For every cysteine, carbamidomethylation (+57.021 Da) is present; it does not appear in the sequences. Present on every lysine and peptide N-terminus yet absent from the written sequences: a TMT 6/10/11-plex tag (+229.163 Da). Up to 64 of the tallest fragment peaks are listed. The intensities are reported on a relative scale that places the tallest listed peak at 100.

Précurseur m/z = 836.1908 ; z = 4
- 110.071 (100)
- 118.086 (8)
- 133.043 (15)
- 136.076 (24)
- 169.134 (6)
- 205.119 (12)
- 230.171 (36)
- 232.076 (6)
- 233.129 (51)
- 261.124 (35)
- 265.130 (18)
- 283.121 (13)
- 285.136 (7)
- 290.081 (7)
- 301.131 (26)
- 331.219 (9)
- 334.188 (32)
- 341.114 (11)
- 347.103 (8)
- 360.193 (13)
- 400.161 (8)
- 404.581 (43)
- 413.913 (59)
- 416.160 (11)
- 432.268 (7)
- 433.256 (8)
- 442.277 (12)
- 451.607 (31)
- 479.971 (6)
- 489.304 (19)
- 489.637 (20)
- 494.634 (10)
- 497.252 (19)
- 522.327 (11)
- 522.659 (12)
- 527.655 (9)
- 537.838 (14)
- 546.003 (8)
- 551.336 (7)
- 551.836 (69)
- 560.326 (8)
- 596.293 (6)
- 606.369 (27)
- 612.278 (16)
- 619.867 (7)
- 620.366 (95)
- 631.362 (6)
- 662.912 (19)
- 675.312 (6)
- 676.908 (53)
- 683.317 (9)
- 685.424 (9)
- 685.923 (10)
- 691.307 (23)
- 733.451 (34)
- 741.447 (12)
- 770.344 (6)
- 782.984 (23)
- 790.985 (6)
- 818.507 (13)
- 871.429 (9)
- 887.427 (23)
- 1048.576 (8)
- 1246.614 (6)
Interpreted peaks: [(118.086, "y1"), (205.119, "y2"), (691.307, "y6"), (887.427, "y8"), (1246.614, "y11"), (331.219, "b1"), (432.268, "b2"), (560.326, "b3"), (631.362, "b4"), (551.836, "b6++"), (620.366, "b7++"), (413.913, "b7+++"), (676.908, "b8++"), (451.607, "b8+++"), (733.451, "b9++"), (489.304, "b9+++"), (782.984, "b10++"), (522.327, "b10+++"), (818.507, "b11++"), (546.003, "b11+++"), (1048.576, "b15++"), (232.076, "internal-AC"), (233.129, "internal-PY-CO"), (261.124, "internal-PY"), (290.081, "internal-CE"), (301.131, "internal-H[+15.9949]F"), (347.103, "internal-CEG"), (360.193, "internal-PYV"), (416.160, "internal-H[+15.9949]FD"), (497.252, "internal-PVH[+15.9949]F"), (612.278, "internal-PVH[+15.9949]FD"), (683.317, "internal-PVH[+15.9949]FDA"), (110.071, "immonium H"), (133.043, "immonium C(cam)"), (136.076, "immonium Y"), (230.171, "intact tag"), (489.637, "b9+++ isotope"), (522.659, "b10+++ isotope")]
Matches:
- TTQANKHIIVACEGNPYVPVH[+15.9949]FDASV 0.60
- TTQANKHIIVACEGNPYVP[+15.9949]VHFDASV 0.10
The doubt is over which residue is modified.
Neutral mass: 3340.734 Da

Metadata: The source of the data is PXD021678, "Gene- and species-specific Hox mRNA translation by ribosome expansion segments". Sample species: Mus musculus. Sample conditions: strain: C3H/10T1/2; material: cell lysate; extract: 4xS1m aptamer RNA pulldown, RNase A eluate. Peptides were produced with trypsin as the protease. Acquisition: HCD on LTQ Orbitrap Elite.